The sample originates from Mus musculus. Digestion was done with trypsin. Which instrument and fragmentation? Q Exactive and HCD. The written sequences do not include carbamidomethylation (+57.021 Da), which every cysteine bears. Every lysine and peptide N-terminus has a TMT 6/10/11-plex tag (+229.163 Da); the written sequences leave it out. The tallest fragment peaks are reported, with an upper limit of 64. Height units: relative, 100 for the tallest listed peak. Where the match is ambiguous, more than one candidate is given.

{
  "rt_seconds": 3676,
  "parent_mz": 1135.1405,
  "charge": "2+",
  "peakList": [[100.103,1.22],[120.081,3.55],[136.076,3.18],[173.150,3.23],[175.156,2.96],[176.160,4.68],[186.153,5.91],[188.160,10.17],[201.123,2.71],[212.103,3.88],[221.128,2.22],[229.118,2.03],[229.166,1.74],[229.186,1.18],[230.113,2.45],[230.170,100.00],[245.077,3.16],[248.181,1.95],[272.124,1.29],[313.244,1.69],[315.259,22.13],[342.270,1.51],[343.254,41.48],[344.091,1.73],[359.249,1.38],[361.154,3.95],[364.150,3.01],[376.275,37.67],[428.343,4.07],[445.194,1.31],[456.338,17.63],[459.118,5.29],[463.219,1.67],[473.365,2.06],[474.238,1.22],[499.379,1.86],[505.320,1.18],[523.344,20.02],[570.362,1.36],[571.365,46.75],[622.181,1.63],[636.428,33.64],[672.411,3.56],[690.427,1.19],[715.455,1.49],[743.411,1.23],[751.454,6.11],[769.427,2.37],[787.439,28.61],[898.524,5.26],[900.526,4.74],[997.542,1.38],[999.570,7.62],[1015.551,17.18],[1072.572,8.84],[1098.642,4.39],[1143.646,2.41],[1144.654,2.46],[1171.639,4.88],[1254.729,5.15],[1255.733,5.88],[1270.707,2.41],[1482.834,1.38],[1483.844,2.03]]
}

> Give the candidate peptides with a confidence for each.
- LLDTDLDGVVTFDLFK, 99%

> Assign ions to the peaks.
120.08 [Imm-F], 201.12 [internal VT], 229.12 [internal LD], 230.17 [tag ion], 272.12 [internal DGV], 315.26 [a1], 343.25 [b1], 359.25 [y1-NH3], 364.15 [internal TFD], 376.28 [y1], 428.34 [a2], 445.19 [internal LDTD], 456.34 [b2], 463.22 [internal VTFD], 523.34 [y2], 571.37 [b3], 636.43 [y3], 672.41 [b4], 751.45 [y4], 769.43 [b5-H2O], 787.44 [b5], 898.52 [y5], 900.53 [b6], 997.54 [b7-H2O], 999.57 [y6], 1015.55 [b7], 1072.57 [b8], 1098.64 [y7], 1143.65 [a9], 1144.65 [a9 13C], 1171.64 [b9], 1254.73 [y9], 1255.73 [y9 13C], 1270.71 [b10], 1482.83 [y11], 1483.84 [y11 13C]

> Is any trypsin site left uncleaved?
No site was missed.

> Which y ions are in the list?
y1, y2, y3, y4, y5, y6, y7, y9 and y11.

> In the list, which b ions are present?
b1, b2, b3, b4, b5, b6, b7, b8, b9 and b10.